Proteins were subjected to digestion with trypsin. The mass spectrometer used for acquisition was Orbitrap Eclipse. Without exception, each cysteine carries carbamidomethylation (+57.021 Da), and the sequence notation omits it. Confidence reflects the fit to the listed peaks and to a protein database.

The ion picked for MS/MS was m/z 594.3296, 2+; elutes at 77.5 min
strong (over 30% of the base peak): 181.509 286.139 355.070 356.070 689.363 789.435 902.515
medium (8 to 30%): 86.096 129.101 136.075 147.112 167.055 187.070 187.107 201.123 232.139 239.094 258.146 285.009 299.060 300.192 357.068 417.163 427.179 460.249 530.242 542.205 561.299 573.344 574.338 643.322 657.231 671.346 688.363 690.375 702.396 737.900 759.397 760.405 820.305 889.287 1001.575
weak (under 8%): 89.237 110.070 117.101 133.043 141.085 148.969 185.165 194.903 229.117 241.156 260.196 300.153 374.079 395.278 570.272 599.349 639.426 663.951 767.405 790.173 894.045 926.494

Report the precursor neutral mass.
The m/z less the proton mass (1.00728), all multiplied by 2, is 1186.645 Da.

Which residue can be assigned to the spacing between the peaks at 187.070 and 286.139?
Taking the difference yields 99.069, in agreement with valine (V), residue mass 99.068.

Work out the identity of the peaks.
{"147.112": "y1 +K", "260.196": "y2 +L", "702.396": "y6", "789.435": "y7 +S", "902.515": "y8 +L", "1001.575": "y9 +V", "187.070": "b2 +AD", "286.139": "b3 +V", "129.101": "y1-H2O", "258.146": "a3", "300.192": "internal VLS", "417.163": "internal SEEA", "86.096": "imm(L/I)"}

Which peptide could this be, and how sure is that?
{"ADVLSEEAILK": "99%"}

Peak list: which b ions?
b2 and b3.

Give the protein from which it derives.
eIF5-mimic protein 1 (BZW2, Q9Y6E2), residues 370 to 380.